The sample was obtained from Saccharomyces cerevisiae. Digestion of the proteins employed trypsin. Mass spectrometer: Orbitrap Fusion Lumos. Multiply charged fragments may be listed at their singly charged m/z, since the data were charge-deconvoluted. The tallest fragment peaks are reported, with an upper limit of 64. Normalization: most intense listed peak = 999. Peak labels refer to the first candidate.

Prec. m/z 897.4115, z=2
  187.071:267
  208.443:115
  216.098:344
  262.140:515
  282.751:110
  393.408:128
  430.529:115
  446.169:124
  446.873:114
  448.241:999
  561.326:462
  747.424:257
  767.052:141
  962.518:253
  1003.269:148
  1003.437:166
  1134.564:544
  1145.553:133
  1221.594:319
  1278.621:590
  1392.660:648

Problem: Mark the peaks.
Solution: {"b2": 187.071, "SQ internal": 216.098, "y2": 262.140, "y4": 448.241, "y5": 561.326, "y7": 747.424, "y9": 962.518, "y11": 1134.564, "y12": 1221.594, "y13": 1278.621, "y14": 1392.660}

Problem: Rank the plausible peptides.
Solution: DASQNGSGDSQSVISVDK
ID confidence: high

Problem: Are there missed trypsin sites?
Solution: None present.

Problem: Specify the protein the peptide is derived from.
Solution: Transcription initiation factor IIA subunit 2 (TOA2, P32774), residues 93 to 110.

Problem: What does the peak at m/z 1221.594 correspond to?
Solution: m/z 1221.594 is assigned as y12, that is, the last 12 residues (SGDSQSVISVDK), charge 1+.

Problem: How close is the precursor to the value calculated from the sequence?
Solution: With a calculated m/z of 897.4110, the error comes to +0.5 ppm.